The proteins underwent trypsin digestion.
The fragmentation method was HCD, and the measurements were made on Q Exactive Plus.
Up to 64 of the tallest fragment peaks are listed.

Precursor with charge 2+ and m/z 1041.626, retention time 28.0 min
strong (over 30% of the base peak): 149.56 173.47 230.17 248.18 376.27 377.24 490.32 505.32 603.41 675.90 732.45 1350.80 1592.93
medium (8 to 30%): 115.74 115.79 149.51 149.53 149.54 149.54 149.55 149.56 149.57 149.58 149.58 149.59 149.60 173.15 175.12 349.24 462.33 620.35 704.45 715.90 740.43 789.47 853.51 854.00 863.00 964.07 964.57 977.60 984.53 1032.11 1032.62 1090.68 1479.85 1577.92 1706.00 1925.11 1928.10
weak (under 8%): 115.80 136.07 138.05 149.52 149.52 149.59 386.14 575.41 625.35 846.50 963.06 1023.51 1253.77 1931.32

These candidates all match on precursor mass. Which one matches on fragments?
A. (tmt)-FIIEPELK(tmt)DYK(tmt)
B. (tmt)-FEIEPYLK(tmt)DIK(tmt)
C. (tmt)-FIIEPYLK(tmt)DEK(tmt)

Choose C, (tmt)-FIIEPYLK(tmt)DEK(tmt). Matches (b and y ions) = 14 for A, 6 for B and 18 for C.

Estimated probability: 99%
Fragment annotation:
136.07	Y immonium
230.17	tag ion
349.24	a1+
376.27	y1+
377.24	b1+
462.33	a2+
490.32	b2+
505.32	y2+
575.41	a3+
603.41	b3+
620.35	y3+
675.90	y7++
704.45	a4+
732.45	b4+
740.43	y8++
789.47	b9++
846.50	int(PYLK(tmt)D)
853.51	y10++
977.60	y4+
1032.62	prec-H2O++
1090.68	y5+
1350.80	y7+
1479.85	y8+
1577.92	b9+
1592.93	y9+
1706.00	y10+